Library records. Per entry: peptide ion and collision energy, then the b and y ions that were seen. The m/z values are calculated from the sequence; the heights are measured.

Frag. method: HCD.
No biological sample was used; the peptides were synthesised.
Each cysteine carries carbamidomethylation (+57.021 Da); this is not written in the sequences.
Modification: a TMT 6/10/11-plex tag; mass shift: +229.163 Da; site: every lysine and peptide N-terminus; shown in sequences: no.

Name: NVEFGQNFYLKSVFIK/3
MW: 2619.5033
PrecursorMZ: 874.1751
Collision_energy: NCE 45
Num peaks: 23
344.213 100 b1
376.276 61 y1
443.282 44 b2
489.360 25 y2
572.324 89 b3
590.397 2 y6++
636.428 29 y3
646.939 3 y7++
719.393 29 b4
728.471 2 y8++
735.497 8 y4
776.414 20 b5
802.005 1 y9++
822.529 17 y5
899.998 5 b11++
904.473 25 b6
943.514 3 b12++
1018.516 32 b7
1165.584 15 b8
1179.786 4 y6
1292.871 2 y7
1328.647 8 b9
1441.731 3 b10

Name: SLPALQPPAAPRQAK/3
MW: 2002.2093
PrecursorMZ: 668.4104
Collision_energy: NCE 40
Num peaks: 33
317.202 93 b1
376.276 19 y1
414.766 6 y5++
430.286 72 b2
447.313 11 y2
450.285 2 y6++
485.803 1 y7++
527.339 6 b3
534.330 10 y8++
575.371 11 y3
582.856 68 y9++
598.376 66 b4
646.885 11 y10++
703.427 7 y11++
711.460 38 b5
714.930 1 b12++
738.946 7 y12++
778.959 5 b13++
787.472 44 y13++
814.478 2 b14++
828.525 11 y5
839.519 38 b6
844.014 4 y14++
899.562 4 y6
936.572 2 b7
970.600 5 y7
1067.652 27 y8
1104.661 2 b9
1164.705 100 y9
1292.764 10 y10
1405.848 4 y11
1476.885 3 y12
1573.938 3 y13

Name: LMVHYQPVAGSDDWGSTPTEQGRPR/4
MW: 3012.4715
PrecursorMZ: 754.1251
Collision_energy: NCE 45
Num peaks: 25
175.119 14 y1
272.172 15 y2
307.180 2 y5++
343.254 35 b1
355.715 24 b4++
428.273 1 y3
437.246 5 b5++
470.752 5 y8++
474.295 86 b2
485.294 1 y4
501.276 8 b6++
521.275 1 y9++
573.363 100 b3
593.302 2 y11++
613.353 4 y5
686.342 11 y12++
710.422 23 b4
742.395 2 y6
743.855 2 y13++
843.443 1 y7
873.485 3 b5
908.914 1 y17++
940.496 5 y8
1001.544 2 b6
1185.597 1 y11

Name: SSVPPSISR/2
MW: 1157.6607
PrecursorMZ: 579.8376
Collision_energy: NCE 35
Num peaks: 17
175.119 40 y1
262.151 6 y2
280.164 1 y5++
317.202 18 b1
328.690 1 y6++
375.235 3 y3
404.234 41 b2
462.267 2 y4
503.303 100 b3
559.320 9 y5
600.355 5 b4
656.373 56 y6
755.441 11 y7
784.440 20 b6
842.473 15 y8
897.524 6 b7
984.556 8 b8